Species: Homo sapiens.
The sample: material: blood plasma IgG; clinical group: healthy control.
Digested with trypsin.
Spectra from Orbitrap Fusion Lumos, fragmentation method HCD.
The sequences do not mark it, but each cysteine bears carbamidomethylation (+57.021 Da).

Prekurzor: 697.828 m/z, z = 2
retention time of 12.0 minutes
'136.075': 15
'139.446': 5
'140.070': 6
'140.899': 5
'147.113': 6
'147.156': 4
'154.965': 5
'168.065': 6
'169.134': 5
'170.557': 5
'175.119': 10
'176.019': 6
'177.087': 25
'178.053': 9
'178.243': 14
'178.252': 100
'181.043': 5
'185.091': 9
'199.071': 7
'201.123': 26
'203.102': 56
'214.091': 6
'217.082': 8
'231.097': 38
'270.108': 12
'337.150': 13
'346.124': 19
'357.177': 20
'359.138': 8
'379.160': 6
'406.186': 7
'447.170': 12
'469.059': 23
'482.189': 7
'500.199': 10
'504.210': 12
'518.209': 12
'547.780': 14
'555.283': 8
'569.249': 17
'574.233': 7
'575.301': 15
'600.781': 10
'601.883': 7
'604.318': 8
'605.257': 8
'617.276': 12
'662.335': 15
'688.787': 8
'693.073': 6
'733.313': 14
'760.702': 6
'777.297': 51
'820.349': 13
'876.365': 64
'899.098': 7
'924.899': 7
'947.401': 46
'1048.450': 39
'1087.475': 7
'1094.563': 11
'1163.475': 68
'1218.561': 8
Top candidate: DIQM(ox)TQSPSTLSA, probability 0.99
Calculated mass: 1393.6395 Da
Intensity explained: 16%
Bond coverage: 6 of 12
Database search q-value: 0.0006
Specificity: one end was not made by the enzyme
Marked peaks:
  177.087 y2 +SA
  575.301 y6
  662.335 y7 +S
  357.177 b3 +DIQ
  504.210 b4 +M(ox)
  605.257 b5 +T
  733.313 b6 +Q
  820.349 b7 +S
  1218.561 b11
  1087.475 b10-H2O
  201.123 a2